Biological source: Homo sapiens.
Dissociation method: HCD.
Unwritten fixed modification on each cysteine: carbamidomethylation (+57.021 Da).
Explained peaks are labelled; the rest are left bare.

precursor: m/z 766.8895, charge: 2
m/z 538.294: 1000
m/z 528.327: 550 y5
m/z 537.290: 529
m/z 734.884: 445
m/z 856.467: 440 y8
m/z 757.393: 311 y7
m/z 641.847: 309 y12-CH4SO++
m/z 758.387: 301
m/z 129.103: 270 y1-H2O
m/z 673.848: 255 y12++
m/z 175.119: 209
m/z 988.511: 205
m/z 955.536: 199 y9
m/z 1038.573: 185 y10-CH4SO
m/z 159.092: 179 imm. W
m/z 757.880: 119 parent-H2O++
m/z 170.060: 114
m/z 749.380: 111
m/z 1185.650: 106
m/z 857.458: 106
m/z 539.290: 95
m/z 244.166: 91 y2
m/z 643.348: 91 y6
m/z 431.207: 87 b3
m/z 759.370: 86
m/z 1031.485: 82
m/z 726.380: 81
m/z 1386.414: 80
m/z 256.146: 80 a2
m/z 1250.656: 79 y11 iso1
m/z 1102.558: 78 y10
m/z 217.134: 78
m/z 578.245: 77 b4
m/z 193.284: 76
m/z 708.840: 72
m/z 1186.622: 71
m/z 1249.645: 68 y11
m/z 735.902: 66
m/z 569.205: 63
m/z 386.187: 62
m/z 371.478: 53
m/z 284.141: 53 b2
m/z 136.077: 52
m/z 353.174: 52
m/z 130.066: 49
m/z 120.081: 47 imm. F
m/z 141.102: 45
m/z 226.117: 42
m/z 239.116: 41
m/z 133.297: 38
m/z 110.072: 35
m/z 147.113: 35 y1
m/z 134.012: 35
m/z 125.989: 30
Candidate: WPFM(+15.99)VVNDAGRPK (high)
Matched intensity: 44%
Bonds covered: 10 of 12
Protein match: Heat shock cognate 71 kDa protein (HSPA8, P11142)
Organism: Homo sapiens
Precursor neutral mass: 1531.764 Da
Residues whose order the peaks leave open: A9-R11